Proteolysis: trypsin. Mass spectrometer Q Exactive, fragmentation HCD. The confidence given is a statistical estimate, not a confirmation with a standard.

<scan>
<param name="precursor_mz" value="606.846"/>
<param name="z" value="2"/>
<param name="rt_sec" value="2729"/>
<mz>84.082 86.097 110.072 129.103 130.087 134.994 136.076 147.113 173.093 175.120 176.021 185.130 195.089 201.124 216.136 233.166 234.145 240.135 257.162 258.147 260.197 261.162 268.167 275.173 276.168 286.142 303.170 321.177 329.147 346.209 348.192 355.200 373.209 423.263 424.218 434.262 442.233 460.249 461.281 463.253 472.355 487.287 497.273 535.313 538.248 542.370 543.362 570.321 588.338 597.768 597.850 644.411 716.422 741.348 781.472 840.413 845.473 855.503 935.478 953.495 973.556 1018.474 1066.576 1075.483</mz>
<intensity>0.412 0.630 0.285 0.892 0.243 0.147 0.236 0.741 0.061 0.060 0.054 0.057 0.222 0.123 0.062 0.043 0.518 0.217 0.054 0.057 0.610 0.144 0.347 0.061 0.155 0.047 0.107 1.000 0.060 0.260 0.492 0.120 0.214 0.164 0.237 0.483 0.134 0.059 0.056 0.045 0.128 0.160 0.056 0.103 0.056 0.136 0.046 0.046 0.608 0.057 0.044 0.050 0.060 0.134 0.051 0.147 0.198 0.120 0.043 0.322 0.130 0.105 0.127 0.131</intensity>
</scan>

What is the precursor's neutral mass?
By the relation M = (m/z − 1.00728) × 2, M is 1211.677 Da.

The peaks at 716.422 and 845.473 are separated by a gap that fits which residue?
The residue matching the gap of 129.051 is glutamate (E), residue mass 129.043.

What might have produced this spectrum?
* [Gln->pyro-Glu]-QKKEEDVIIK, very high

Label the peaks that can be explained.
| m/z | ion |
|---|---|
| 84.082 | immonium K-NH3 |
| 86.097 | immonium L/I |
| 129.103 | y1-H2O |
| 130.087 | y1-NH3 |
| 147.113 | y1 |
| 240.135 | b2 |
| 260.197 | y2 |
| 472.355 | y4 |
| 487.287 | y8++ |
| 497.273 | b4 |
| 716.422 | y6 |
| 741.348 | b6 |
| 840.413 | b7 |
| 845.473 | y7 |
| 935.478 | b8-H2O |
| 953.495 | b8 |
| 973.556 | y8 |
| 1066.576 | b9 |

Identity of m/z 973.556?
m/z 973.556: y8, the last 8 residues (KEEDVIIK), charge 1+.

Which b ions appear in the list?
b2, b4, b6, b7, b8 and b9.

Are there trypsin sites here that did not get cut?
missed=2; after K2 and K3.